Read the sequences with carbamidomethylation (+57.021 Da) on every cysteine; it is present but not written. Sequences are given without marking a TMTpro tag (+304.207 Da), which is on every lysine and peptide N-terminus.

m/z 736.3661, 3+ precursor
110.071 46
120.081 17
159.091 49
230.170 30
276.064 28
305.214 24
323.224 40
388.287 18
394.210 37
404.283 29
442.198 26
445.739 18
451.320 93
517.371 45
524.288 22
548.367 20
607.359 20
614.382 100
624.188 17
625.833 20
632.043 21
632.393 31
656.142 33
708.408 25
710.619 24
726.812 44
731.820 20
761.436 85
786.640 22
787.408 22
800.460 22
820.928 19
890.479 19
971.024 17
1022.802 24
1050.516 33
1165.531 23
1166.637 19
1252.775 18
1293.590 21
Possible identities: {"VLN[+0.9840]EECDQNWYK": "confident, 99%"}
PTMs: deamidation on N3
Formula: C85[13C]14H149N19[15N]4O31S
Mass error: -4.4 ppm
Matched intensity: 49%
Protein match: Growth factor receptor-bound protein 2 (GRB2, P62993)
Protein positions: 27-38
Observed mass: 2206.076 Da
Residues the ladder does not order: none
Identified fragments:
110.071 46 unassigned
120.081 17 unassigned
159.091 49 imm W
230.170 30 unassigned
276.064 28 CD internal
305.214 24 cleaved tag
323.224 40 unassigned
388.287 18 unassigned
394.210 37 unassigned
404.283 29 b1+
442.198 26 unassigned
445.739 18 unassigned
451.320 93 y1+
517.371 45 b2+
524.288 22 unassigned
548.367 20 unassigned
607.359 20 unassigned
614.382 100 y2+
624.188 17 unassigned
625.833 20 unassigned
632.043 21 unassigned
632.393 31 b3+
656.142 33 unassigned
708.408 25 unassigned
710.619 24 unassigned
726.812 44 unassigned
731.820 20 unassigned
761.436 85 b4+
786.640 22 unassigned
787.408 22 unassigned
800.460 22 y3+
820.928 19 unassigned
890.479 19 b5+
971.024 17 unassigned
1022.802 24 unassigned
1050.516 33 b6+
1165.531 23 b7+
1166.637 19 unassigned
1252.775 18 unassigned
1293.590 21 b8+

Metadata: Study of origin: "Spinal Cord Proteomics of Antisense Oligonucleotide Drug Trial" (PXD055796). The sample analysed here came from Homo sapiens. Experimental condition: run type: fraction series; material: spinal cord tissue; extract: high-pH reversed-phase peptide fraction; fraction: 60. Digestion: trypsin. Setup: Orbitrap Astral, HCD.